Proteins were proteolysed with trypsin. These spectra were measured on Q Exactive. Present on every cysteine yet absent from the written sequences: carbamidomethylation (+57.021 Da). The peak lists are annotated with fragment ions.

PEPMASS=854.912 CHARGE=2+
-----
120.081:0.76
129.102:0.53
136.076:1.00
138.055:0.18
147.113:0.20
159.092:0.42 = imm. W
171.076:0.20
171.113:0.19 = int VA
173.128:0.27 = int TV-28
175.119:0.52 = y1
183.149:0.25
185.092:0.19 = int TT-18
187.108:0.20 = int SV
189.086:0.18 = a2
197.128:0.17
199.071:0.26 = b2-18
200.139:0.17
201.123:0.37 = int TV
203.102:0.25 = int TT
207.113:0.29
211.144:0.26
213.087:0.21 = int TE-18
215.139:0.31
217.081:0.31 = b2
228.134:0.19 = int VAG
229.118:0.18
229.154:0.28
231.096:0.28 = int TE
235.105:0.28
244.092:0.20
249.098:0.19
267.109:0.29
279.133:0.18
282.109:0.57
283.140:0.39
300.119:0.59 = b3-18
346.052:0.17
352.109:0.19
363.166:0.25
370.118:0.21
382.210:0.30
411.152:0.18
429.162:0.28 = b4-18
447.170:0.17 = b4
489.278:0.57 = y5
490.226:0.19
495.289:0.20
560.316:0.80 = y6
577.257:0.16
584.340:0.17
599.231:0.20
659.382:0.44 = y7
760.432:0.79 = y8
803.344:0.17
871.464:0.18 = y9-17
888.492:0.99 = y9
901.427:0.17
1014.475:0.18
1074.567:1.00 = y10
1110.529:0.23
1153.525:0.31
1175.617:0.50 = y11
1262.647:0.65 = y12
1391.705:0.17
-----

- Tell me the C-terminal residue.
  R (arginine).

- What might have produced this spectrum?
  #1 DTTESTWQTVAGSVAR	99%

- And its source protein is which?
  Titin isoform X1 (ttn.1, A0AC58GHJ4), residues 18790 to 18805.